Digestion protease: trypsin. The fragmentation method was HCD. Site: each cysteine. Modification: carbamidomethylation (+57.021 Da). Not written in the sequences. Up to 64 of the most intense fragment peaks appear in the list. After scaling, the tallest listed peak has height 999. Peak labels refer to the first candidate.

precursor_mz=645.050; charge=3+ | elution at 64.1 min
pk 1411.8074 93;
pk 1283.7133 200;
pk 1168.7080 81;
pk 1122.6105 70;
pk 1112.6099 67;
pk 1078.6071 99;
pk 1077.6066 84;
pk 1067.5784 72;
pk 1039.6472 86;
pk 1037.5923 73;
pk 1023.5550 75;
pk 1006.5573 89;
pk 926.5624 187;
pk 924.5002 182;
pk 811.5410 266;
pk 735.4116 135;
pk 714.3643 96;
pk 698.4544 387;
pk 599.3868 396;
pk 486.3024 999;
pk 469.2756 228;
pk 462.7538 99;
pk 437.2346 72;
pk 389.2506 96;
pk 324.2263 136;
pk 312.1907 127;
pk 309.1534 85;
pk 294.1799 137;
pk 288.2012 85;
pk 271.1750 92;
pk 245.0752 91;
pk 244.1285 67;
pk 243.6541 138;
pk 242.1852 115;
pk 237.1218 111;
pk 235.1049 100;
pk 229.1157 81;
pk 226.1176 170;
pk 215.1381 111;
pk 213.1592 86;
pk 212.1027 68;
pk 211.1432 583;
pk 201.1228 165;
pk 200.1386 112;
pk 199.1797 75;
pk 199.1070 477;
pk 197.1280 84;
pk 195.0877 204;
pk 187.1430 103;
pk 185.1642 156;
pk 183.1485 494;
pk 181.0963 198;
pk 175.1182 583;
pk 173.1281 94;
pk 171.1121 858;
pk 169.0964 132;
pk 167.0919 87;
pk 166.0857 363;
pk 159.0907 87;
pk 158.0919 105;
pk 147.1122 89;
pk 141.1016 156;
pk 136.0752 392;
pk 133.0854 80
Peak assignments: {"158.0919": "y1-NH3", "171.1121": "a2", "175.1182": "y1", "181.0963": "b2-H2O", "183.1485": "int(PL-CO)", "185.1642": "int(IV-CO)", "187.1430": "int(TI-CO)", "197.1280": "int(TI-H2O)", "199.1070": "b2", "201.1228": "int(LD-CO)", "211.1432": "int(PL)", "213.1592": "int(IV)", "215.1381": "int(TI)", "229.1157": "int(LD)", "242.1852": "int(LK)", "243.6541": "y4(2+)", "244.1285": "int(KD)", "245.0752": "int(DE)", "271.1750": "y2-NH3", "288.2012": "y2", "294.1799": "int(TPL-H2O)", "312.1907": "int(TPL)", "324.2263": "int(PLL)", "389.2506": "y3", "469.2756": "y4-NH3", "486.3024": "y4", "599.3868": "y5", "698.4544": "y6", "811.5410": "y7", "926.5624": "y8", "1039.6472": "y9", "1122.6105": "b10", "1283.7133": "y11", "1411.8074": "y12"}
What it could be:
  PTPLLKDELDIVIPTIR, 80%
  PTLPLKDELDIVIPTIR, 15%
Neutral mass: 1932.128 Da